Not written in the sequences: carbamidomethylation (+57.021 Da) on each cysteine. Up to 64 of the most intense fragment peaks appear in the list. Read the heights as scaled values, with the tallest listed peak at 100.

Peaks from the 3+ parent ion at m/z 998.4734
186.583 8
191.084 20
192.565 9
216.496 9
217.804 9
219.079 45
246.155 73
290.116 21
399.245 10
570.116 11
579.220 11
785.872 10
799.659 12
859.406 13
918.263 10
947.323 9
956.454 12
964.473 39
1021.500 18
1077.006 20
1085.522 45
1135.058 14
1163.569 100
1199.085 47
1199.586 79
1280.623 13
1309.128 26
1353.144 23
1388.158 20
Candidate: SMASGYAGVQNPLFFRDNTQMLFGDAR 99%
Elemental formula: C131H197N37O40S2
Mass error: +0.8 ppm
Bond coverage: 13 of 26
From protein: NAD(P) transhydrogenase subunit beta (MSMEI_0105, I7FVJ9)
Location: 438-464
Organism: Mycolicibacterium smegmatis
Identified fragments: y2 (246.16); y13²⁺ (785.87); y14²⁺ (859.41); y16²⁺ (964.47); y17²⁺ (1021.50); y18²⁺ (1085.52); y19²⁺ (1135.06); y20²⁺ (1163.57); y21²⁺ (1199.09); y22²⁺ (1280.62); y23²⁺ (1309.13); y25²⁺ (1388.16); b2 (219.08); b3 (290.12); y18-NH3²⁺ (1077.01); b6-H2O (579.22); a2 (191.08); y21²⁺ 13C (1199.59)

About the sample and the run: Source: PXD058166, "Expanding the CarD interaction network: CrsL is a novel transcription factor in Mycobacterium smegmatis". The specimen is from Mycolicibacterium smegmatis. Digestion: trypsin. Instrument: Orbitrap Fusion Lumos, HCD.